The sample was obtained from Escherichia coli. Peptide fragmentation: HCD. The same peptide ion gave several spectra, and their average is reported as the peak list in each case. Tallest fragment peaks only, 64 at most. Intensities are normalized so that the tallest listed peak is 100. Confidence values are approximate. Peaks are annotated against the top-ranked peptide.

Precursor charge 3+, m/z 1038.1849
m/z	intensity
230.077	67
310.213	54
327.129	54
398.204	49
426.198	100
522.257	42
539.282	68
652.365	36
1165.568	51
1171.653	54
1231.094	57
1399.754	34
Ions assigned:
- 1171.653: y10
- 1399.754: y12 +LD
- 1165.568: y21^2+
- 1231.094: y22^2+ +M
- 230.077: b2 +DN
- 327.129: b3 +P
- 426.198: b4 +V
- 539.282: b5 +L
- 652.365: b6 +I
- 522.257: b5-NH3
- 398.204: a4
- 310.213: int. PVL
Candidate peptides:
#1 DNPVLIMGDMNISPTDLDIGIGEENRKR, 90%
Chemical formula: C130H218N38O46S2
Calculated monoisotopic mass: 3111.5329 Da
Share of listed intensity explained: 100%
Protein match: Exodeoxyribonuclease III (xthA, P09030)
Residues the ladder does not order: D1-N2, G8-D16, L17-D18, I19-R28